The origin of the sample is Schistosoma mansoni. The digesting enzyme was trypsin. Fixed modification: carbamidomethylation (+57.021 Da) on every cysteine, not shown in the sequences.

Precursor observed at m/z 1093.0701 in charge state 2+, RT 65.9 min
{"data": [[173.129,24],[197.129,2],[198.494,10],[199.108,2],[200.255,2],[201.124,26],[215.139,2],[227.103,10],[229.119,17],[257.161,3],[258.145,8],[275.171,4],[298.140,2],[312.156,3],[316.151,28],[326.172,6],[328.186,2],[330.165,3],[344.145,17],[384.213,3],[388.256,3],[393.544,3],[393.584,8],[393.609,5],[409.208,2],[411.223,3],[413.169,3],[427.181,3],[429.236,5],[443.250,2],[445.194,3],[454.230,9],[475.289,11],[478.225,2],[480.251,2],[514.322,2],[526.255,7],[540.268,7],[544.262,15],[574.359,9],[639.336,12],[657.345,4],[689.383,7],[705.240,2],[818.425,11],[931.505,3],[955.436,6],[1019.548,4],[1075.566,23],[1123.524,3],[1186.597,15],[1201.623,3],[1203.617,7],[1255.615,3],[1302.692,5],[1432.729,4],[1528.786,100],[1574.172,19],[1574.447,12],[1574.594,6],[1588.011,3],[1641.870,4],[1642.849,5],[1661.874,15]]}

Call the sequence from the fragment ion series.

The precursor ion (m/z 1093.0701, charge 2+) has a neutral mass of 2184.126 Da.

y series, C-terminal residue first, counted from water plus a proton (19.018):
y2 275.171: +256.153 = possibly K + Q (order not shown)
y3 388.256: +113.085 = L/I
y4 475.289: +87.033 = S
y5 574.359: +99.070 = V
y6 689.383: +115.024 = D
y7 818.425: +129.042 = E
y8 931.505: +113.080 = L/I
y10 1075.566: +144.061 = possibly G + S (order not shown)
y11 1203.617: +128.051 = Q
y12 1302.692: +99.075 = V
y14 1528.786: +226.094 = possibly E + P (order not shown)
y15 1641.870: +113.084 = L/I
From the last y ion to the intact peptide (MH+): 543.26 = a gap, not read here

Starting from a proton (1.007), the b series reads from the N-terminus:
b2 201.124: +200.117 = possibly L/I + S, or T + V (order not shown)
b3 316.151: +115.027 = D
b4 429.236: +113.085 = L/I
b5 544.262: +115.026 = D
b6 657.345: +113.083 = L/I

So far the sequence reads <gap 200.117>DLDL<gap 226.094>VQ<gap 144.061>LEDVSL<gap 256.153>, with masses in place of the unread parts. Mass does not tell L from I, so L stands for either.

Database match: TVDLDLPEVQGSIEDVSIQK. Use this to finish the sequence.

TV accounts for the 200.117 gap (calc. 200.116).
PE accounts for the 226.094 gap (calc. 226.095).
GS accounts for the 144.061 gap (calc. 144.053).
QK accounts for the 256.153 gap (calc. 256.154).
The whole peptide comes to 2184.116 Da, against 2184.126 measured.

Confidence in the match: very strong, 99%
Ion assignments: 275.171 (y2); 388.256 (y3); 475.289 (y4); 574.359 (y5); 689.383 (y6); 818.425 (y7); 931.505 (y8); 1075.566 (y10); 1203.617 (y11); 1302.692 (y12); 1528.786 (y14); 1641.870 (y15); 201.124 (b2); 316.151 (b3); 429.236 (b4); 544.262 (b5); 657.345 (b6); 257.161 (y2-H2O); 258.145 (y2-NH3); 1186.597 (y11-NH3); 298.140 (b3-H2O); 411.223 (b4-H2O); 526.255 (b5-H2O); 639.336 (b6-H2O); 173.129 (a2); 199.108 (int(PE-CO)); 227.103 (int(PE)); 229.119 (int(DL)); 312.156 (int(SIE-H2O)); 326.172 (int(DLP)); 328.186 (int(VDL)); 330.165 (int(SIE)); 344.145 (int(DLD)); 445.194 (int(SIED)); 454.230 (int(PEVQ))